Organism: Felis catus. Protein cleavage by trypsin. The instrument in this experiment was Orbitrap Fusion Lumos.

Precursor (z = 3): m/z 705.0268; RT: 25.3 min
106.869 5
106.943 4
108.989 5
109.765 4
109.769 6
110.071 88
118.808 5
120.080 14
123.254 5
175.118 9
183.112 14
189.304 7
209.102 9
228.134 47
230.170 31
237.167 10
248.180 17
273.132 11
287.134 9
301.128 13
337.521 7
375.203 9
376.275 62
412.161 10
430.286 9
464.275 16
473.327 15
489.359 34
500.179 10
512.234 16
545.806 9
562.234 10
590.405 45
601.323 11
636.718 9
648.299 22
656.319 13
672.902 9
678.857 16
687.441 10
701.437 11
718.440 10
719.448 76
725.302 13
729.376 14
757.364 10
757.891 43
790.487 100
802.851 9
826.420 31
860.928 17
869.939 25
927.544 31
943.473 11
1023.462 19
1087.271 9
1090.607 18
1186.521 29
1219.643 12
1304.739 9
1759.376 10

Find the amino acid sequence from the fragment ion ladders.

The neutral mass of the precursor (m/z 705.0268, 3+) is 2112.059 Da.

Reading from the C-terminal end, the y series starts at water plus a proton (19.018):
y1 376.275: +357.257 = K(+229.16)
y2 489.359: +113.084 = L/I
y3 590.405: +101.046 = T
y4 719.448: +129.043 = E
y5 790.487: +71.039 = A
y6 927.544: +137.057 = H
y7 1090.607: +163.063 = Y
y8 1219.643: +129.036 = E
Remaining mass between the last y ion and MH+: 893.42 = residues not identified by this step

Beginning at a proton (1.007), read the b ions from the N-terminus:
b2 228.134: +227.127 = a gap consistent with A + R, or L/I + N, or Q + V
b3 375.203: +147.069 = F
b? 656.319: +281.116 = residues not identified by this step
b? 757.364: +101.045 = T
b? 1023.462: +266.098 = a gap consistent with E + H
b? 1186.521: +163.059 = Y

From b 757.364, y 1219.643 and the neutral mass: 137.07 = H

Combined: <227.127>F<281.116>THEYHAETLK[+229.1629]. These steps give only the mass of each gap. Each L may be isoleucine.

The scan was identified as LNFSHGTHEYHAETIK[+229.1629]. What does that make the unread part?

227.127: LN, 227.127 by calculation
281.116: SHG, 281.112 by calculation
Its calculated mass is 2112.059 Da, and the precursor gives 2112.059.

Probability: 99%
Interpreted peaks: 790.487: y5, 110.071: immonium H, 719.448: y4, 376.275: y1, 228.134: b2, 590.405: y3, 757.891: y11++, 489.359: y2, 927.544: y6, 230.170: cleaved tag, 826.420: y12++, 1186.521: b10, 869.939: y13++, 1023.462: b9, 1090.607: y7, 860.928: y13-H2O++, 464.275: y6++, 678.857: y9++, 512.234: b9++, 729.376: y10++, 120.080: immonium F, 656.319: b6, 301.128: int YH, 1219.643: y8, 601.323: y8-H2O++, 273.132: int YH-CO, 943.473: y14++, 701.437: y4-H2O, 757.364: b7, 375.203: b3, 209.102: int HA, 545.806: y7++